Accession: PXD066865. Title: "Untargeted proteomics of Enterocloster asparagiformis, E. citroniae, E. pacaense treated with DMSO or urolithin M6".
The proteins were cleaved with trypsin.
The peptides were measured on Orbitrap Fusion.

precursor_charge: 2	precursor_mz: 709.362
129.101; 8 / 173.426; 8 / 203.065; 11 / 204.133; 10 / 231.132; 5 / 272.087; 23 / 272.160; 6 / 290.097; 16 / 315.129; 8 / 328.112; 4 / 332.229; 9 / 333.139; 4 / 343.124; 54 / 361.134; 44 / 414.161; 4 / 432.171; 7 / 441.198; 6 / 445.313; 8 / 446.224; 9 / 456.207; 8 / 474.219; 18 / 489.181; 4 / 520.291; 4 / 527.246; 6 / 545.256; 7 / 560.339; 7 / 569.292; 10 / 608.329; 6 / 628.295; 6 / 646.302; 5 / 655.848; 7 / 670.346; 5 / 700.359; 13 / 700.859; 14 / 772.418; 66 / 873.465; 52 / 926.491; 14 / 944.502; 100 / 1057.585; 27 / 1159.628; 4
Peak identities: 129.101 is y1-H2O, 203.065 is b2, 204.133 is y2, 272.087 is b3-H2O, 272.160 is int SAI, 290.097 is b3, 328.112 is int PDD, 332.229 is y3, 333.139 is a4, 343.124 is b4-H2O, 361.134 is b4, 441.198 is int PDDL, 445.313 is y4, 446.224 is a5, 456.207 is b5-H2O, 474.219 is b5, 520.291 is y10-H2O²⁺, 527.246 is b6-H2O, 545.256 is b6, 560.339 is y5, 569.292 is int PDDLK, 608.329 is y12²⁺, 628.295 is b7-H2O, 646.302 is b7, 700.359 is precursor-H2O²⁺, 700.859 is precursor-H2O²⁺ iso1, 772.418 is y7, 873.465 is y8, 926.491 is y9-H2O, 944.502 is y9, 1057.585 is y10
Sequences that fit:
1) SDSAIATPDDLKGK	99%
Cleavages seen: 10 of 13; Species: [Clostridium] asparagiforme; Neutral mass: 1416.709 Da